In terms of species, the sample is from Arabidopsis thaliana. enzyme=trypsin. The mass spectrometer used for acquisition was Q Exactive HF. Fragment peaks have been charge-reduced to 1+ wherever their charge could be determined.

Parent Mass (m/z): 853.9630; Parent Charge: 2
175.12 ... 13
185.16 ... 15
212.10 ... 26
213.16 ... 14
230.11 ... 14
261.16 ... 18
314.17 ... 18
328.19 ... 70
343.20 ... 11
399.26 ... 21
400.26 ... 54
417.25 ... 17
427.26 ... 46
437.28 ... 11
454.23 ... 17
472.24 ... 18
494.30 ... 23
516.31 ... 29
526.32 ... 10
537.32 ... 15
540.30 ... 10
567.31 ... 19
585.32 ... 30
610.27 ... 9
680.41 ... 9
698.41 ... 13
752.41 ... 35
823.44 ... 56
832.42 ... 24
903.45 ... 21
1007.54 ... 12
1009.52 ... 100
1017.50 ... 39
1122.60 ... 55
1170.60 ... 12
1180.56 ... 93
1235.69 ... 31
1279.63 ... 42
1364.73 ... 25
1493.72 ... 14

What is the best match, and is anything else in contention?
GTALELLWASQHPGVK - 99%

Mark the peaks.
- 212.10: b3-H2O
- 230.11: b3
- 314.17: ALE internal
- 343.20: b4
- 400.26: y4
- 427.26: ALEL internal
- 454.23: b5-H2O
- 472.24: b5
- 537.32: y5
- 567.31: b6-H2O
- 585.32: b6
- 698.41: b7
- 752.41: y7
- 823.44: y8
- 1009.52: y9
- 1122.60: y10
- 1235.69: y11
- 1364.73: y12

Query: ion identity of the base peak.
m/z 1009.52 corresponds to y9, i.e. the last 9 residues (WASQHPGVK), charge 1+.